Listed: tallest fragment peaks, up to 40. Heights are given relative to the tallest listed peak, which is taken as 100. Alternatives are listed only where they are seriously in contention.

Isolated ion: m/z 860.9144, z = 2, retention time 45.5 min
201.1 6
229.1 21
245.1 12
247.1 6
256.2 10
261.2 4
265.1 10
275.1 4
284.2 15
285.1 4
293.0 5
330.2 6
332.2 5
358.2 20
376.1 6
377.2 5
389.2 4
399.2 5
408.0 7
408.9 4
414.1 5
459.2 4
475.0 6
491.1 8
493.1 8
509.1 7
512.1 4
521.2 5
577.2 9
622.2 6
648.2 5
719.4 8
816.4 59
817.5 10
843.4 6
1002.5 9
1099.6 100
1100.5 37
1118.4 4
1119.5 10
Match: LDEYTPWPAASLSDR
Estimated confidence: near certain
Mods: none; Theoretical neutral mass: 1719.8104 Da; Mass error: +2.2 ppm; Explained intensity: 65%; Cleavages seen: 8 of 14; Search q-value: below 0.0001; Protein match: Uncharacterized protein YbbA (ybbA, P55192); Measured neutral mass: 1719.814 Da; Order not shown by the fragments: L1-D2, P6-W7, P8-A9, S11-L12, S13-R15
Fragment ions: 1099.6 y10, 816.4 y8, 1100.5 y10 isotope, 229.1 b2, 358.2 b3, 817.5 y8 isotope, 1002.5 y9 or b8, 577.2 y5, 719.4 y7 or b6, 622.2 b5, 330.2 a3, 201.1 a2, 521.2 b4, 648.2 y6, 377.2 y3

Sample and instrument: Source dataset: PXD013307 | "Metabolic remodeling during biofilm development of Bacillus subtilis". Material from Bacillus subtilis subsp. subtilis NCIB 3610 = ATCC 6051 = DSM 10 was analysed. Experimental condition: strain: NCIB 3610; material: pellicle biofilm cells; time: 28 h. Proteins were cut into peptides with trypsin. Fragmented using HCD. Fragment m/z values are accurate only to about 0.5.